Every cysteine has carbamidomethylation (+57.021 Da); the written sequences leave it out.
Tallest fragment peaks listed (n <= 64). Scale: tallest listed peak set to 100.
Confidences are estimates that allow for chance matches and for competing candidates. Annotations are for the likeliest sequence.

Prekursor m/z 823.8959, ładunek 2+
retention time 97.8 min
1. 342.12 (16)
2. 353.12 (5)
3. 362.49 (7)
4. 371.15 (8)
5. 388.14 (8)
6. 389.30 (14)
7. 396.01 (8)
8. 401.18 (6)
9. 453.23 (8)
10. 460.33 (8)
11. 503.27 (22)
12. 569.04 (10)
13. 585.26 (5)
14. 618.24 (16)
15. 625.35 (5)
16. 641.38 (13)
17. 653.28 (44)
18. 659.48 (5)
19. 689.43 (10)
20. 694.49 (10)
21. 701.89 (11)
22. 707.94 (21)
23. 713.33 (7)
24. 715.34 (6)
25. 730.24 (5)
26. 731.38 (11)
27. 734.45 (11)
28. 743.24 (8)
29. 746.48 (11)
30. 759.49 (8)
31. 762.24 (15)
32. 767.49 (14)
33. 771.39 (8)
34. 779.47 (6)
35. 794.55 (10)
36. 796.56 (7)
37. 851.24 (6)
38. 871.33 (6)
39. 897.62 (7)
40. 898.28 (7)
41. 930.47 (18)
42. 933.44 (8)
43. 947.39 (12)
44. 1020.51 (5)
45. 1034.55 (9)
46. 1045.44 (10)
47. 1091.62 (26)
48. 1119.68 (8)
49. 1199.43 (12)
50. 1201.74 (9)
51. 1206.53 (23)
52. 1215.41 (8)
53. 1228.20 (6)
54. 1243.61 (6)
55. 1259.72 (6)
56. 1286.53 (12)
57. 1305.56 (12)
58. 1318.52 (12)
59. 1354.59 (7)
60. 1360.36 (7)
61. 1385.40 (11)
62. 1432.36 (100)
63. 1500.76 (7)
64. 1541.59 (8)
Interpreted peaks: 371.15 y3-17, 388.14 y3, 503.27 y4, 585.26 a6, 618.24 y5, 659.48 y12-18(2+), 707.94 y13-18(2+), 713.33 y6-18, 731.38 y6, 767.49 y14(2+), 898.28 b9-18, 930.47 y8-17, 947.39 y8, 1034.55 y9, 1091.62 y10, 1206.53 y11, 1259.72 b12, 1318.52 y12-17, 1354.59 b13-18, 1432.36 y13, 1500.76 b14
Proposed peptide: LTPEDGSESLDDLQK
Assignment confidence: very strong
Alternative assignments: none found
Formula: C68H111N17O30
Calculated monoisotopic mass: 1645.7683 Da
Error: +5.4 ppm
Matched intensity: 45%
Backbone bonds with an ion: 11 of 14
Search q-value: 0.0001
Order not shown by the fragments: P3-E4, E8-S9, L13-Q14

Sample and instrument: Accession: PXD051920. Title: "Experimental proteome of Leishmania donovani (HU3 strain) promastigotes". The sample is from Leishmania donovani. Conditions of this sample: strain: HU3; material: promastigote cells; time: mid-logarithmic growth phase; medium: RPMI with 10% fetal bovine serum and hemin. Digestion enzyme: trypsin. Mass spectrometer: LTQ Orbitrap Velos. Low-resolution MS/MS; allow 0.5 m/z on fragment masses.